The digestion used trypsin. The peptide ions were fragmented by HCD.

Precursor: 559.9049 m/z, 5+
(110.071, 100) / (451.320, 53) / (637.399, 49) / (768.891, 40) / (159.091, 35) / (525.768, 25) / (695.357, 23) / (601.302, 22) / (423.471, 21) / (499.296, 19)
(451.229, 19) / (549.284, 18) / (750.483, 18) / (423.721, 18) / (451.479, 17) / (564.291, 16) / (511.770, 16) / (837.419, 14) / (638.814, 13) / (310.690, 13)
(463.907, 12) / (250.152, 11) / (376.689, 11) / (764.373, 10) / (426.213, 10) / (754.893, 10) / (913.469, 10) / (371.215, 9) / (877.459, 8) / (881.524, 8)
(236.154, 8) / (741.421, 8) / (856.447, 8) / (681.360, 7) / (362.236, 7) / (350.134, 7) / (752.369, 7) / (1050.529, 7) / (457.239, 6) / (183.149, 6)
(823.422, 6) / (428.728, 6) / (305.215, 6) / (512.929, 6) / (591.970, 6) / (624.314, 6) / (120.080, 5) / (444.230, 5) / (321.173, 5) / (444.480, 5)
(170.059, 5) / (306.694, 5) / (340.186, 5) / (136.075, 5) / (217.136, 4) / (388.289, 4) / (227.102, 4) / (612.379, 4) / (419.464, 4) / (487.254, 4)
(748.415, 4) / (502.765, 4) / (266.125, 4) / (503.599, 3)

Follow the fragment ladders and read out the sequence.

Precursor m/z 559.9049 at 5+ works out to 2794.488 Da neutral mass.

y-ion series, C-terminus onward, starting at 19.018 (water plus a proton):
y1 451.320: +432.302 = K(+304.21)
y2 637.399: +186.079 = W
y3 750.483: +113.084 = L/I
y4 881.524: +131.041 = M
MH+ minus the last y ion: 1913.97 = a stretch of undetermined residues

b fragments, read from the N-terminus, starting with one proton (1.007):
b1 362.236: +361.229 = G with the terminal +304.21
b2 499.296: +137.060 = H
b3 612.379: +113.083 = L/I
b4 741.421: +129.042 = E
b5 856.447: +115.026 = tentatively D
b6 913.469: +57.022 = G
b7 1050.529: +137.060 = H

Between the cleavages of b 1050.529 and y 881.524, by the precursor mass: 864.45 = a stretch of undetermined residues

These singly charged ions give only part of the sequence: [TMTpro]-GHLE(115.026 Da)GH(864.45 Da)MLWK[TMTpro]. Read L as L or I.

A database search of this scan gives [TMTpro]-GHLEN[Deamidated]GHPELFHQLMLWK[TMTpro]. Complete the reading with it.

N[Deamidated] weighs 115.027, for the gap of 115.026.
PELFHQL weighs 864.449, for the gap of 864.45.
Total: 2794.487 Da calculated, 2794.488 Da from the precursor.

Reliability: 0.99
Peak labels: immonium H at 110.07 | immonium F at 120.08 | immonium W at 159.09 | int(PE) at 227.10 | b2^2+ at 250.15 | int(HQ) at 266.13 | tag ion at 305.22 | b3^2+ at 306.69 | y2-NH3^2+ at 310.69 | int(PEL) at 340.19 | b1 at 362.24 | b4^2+ at 371.22 | b9^3+ at 426.21 | b5^2+ at 428.73 | y1 at 451.32 | b6^2+ at 457.24 | b10^3+ at 463.91 | int(PELF) at 487.25 | b2 at 499.30 | b11^3+ at 512.93 | b7^2+ at 525.77 | b13^3+ at 601.30 | b3 at 612.38 | int(PELFH) at 624.31 | y2 at 637.40 | b9^2+ at 638.81 | b10^2+ at 695.36 | b4 at 741.42 | y3 at 750.48 | int(PELFHQ) at 752.37 | b11^2+ at 768.89 | b12^2+ at 837.42 | b5 at 856.45 | y4 at 881.52 | b6 at 913.47 | b7 at 1050.53